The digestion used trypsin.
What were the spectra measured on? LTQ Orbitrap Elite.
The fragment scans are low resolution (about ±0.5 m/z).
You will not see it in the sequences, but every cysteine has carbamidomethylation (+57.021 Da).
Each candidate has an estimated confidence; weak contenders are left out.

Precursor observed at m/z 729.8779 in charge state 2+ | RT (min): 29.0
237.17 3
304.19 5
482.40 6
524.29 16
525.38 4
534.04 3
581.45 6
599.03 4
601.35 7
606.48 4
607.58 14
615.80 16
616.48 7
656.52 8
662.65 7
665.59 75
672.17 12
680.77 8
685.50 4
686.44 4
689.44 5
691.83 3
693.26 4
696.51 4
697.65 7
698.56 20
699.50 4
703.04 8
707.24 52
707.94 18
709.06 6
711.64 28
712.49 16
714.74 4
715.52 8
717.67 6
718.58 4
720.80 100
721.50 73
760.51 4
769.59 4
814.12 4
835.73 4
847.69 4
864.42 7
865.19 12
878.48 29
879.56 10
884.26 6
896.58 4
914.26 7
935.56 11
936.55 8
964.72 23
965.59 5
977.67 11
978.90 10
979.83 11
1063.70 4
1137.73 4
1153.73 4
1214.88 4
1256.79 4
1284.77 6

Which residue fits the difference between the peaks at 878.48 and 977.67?
Peak-to-peak difference 99.19; matches valine (V), residue mass 99.07.

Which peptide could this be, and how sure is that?
EVPRVPQEMAFR, 99%

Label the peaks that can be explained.
y2-H2O at 304.19 | b4 at 482.40 | y4 at 524.29 | y4 M+1 at 525.38 | b5 at 581.45 | y10^2 at 615.80 | y11^2 at 665.59 | prec-H2O^2 at 720.80 | y7 at 878.48 | y7 M+1 at 879.56 | b8 at 935.56 | b8 M+1 at 936.55 | y8 at 977.67 | b10 at 1137.73 | a11 at 1256.79 | b11 at 1284.77

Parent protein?
Uncharacterized protein (Tb05.26K5.450, Q57ZV7), residues 100 to 111.

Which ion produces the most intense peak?
Peak at m/z 720.80, assigned prec-H2O^2: the whole peptide after loss of water.

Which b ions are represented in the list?
b4, b5, b8, b10 and b11.